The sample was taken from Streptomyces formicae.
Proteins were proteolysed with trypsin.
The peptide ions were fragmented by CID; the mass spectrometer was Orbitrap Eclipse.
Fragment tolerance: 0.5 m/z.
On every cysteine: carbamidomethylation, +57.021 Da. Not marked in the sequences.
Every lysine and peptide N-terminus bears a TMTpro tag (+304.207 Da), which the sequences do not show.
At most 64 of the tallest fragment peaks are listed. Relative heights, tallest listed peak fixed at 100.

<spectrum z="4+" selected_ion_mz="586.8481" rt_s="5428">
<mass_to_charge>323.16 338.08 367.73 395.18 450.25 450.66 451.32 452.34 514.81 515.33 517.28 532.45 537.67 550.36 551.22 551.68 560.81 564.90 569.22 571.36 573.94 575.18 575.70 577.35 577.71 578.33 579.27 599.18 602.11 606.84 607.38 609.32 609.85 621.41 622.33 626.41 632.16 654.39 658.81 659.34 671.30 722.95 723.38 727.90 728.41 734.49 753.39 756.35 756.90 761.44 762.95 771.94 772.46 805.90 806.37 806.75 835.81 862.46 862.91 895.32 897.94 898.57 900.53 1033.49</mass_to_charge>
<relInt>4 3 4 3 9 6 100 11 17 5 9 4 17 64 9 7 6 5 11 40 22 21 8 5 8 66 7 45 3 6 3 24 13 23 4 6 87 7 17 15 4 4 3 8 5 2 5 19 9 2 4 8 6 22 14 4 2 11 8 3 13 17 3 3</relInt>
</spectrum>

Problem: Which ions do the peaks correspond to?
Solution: 451.32 [y1+], 578.33 [b3+], 550.36 [y2+], 571.36 [b8++], 621.41 [y3+], 805.90 [b13++], 756.35 [b12++], 658.81 [y10++], 897.94 [b15++], 452.34 [y1+ 13C], 862.46 [b14++], 551.22 [y2+ 13C], 727.90 [b11++], 579.27 [b3+ 13C], 772.46 [b5+], 606.84 [b9++], 622.33 [y3+ 13C], 722.95 [y11++], 532.45 [y2-H2O+], 671.30 [b10++], 900.53 [b6+], 734.49 [y4+]

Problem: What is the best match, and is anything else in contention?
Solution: SGEPPQQLAELGVLAVK [99%]

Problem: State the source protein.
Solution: 3-oxoacyl-[acyl-carrier-protein] reductase (KY5_1720c, A0A291Q5D0), residues 35 to 51.

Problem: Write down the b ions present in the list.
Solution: b3, b5, b6, b8, b9, b10, b11, b12, b13, b14 and b15.

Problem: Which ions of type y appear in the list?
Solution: y1, y2, y3, y4, y10 and y11.